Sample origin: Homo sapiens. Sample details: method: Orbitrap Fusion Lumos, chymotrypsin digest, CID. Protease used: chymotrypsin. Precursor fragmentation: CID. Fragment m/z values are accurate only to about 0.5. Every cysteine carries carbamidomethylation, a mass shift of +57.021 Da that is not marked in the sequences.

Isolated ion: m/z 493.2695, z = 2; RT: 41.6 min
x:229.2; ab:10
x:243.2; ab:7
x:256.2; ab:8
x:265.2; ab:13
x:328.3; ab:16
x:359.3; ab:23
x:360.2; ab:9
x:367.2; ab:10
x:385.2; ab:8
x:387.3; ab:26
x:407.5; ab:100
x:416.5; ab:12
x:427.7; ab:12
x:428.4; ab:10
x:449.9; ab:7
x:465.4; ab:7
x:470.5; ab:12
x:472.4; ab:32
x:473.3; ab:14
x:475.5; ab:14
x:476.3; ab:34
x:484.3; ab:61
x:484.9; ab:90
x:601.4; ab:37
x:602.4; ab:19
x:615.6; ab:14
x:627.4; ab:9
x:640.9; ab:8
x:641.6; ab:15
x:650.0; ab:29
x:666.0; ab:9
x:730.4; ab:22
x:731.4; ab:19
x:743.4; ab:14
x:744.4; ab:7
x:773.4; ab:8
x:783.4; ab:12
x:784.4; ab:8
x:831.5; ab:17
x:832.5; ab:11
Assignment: GPTEEIRAL
Reliability: confident, 99%
Modified residues: none
Elemental formula: C42H72N12O15
Mass error: +0.4 ppm
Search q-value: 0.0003
Assigned peaks: 256.2: b3, 359.3: y3, 367.2: b4-H2O, 385.2: b4, 416.5: y7^2, 427.7: b8^2, 472.4: y4, 473.3: y4+i, 484.3: prec-H2O^2, 601.4: y5, 602.4: y5+i, 627.4: b6, 730.4: y6, 783.4: b7, 784.4: b7+i, 831.5: y7, 832.5: y7+i